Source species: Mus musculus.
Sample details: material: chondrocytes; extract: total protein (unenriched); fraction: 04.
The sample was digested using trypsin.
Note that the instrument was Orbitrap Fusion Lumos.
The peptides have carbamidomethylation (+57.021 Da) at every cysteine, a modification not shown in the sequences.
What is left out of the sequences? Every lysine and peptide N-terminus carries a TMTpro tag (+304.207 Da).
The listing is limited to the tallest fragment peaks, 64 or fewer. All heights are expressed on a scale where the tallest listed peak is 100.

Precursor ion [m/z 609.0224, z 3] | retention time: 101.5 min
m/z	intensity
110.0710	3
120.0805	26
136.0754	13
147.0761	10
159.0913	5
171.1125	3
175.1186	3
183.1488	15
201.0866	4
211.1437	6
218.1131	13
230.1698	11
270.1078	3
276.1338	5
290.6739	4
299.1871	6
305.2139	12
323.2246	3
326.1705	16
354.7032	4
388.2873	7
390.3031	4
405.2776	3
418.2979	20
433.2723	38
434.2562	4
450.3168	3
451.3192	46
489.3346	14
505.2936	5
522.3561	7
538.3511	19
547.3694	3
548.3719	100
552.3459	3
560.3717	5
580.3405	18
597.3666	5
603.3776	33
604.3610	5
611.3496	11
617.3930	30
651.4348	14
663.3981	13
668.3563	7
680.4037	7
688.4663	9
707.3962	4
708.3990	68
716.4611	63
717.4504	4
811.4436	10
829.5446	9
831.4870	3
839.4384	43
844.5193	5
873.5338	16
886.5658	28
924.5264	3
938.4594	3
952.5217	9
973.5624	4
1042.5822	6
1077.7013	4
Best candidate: QFQMIPLDPK (99%)
Formula: C72[13C]14H139N15[15N]4O21S; Calculated monoisotopic mass: 1824.0465 Da; Cleavages seen: 8 of 9; Source protein: Thrombospondin-1 (Thbs1, Q80YQ1); Residues: 960-969; Taxon: Mus musculus
Annotated peaks:
451.3192  y_1 +K
548.3719  y_2 +P
663.3981  y_3 +D
873.5338  y_5 +PL
433.2723  b_1 +Q
580.3405  b_2 +F
708.3990  b_3 +Q
839.4384  b_4 +M
952.5217  b_5 +I
405.2776  a_1
552.3459  a_2
680.4037  a_3
811.4436  a_4
924.5264  a_5
183.1488  int. IP-CO
211.1437  int. IP
276.1338  int. FQ
326.1705  int. PLD
120.0805  immonium F
305.2139  cleaved tag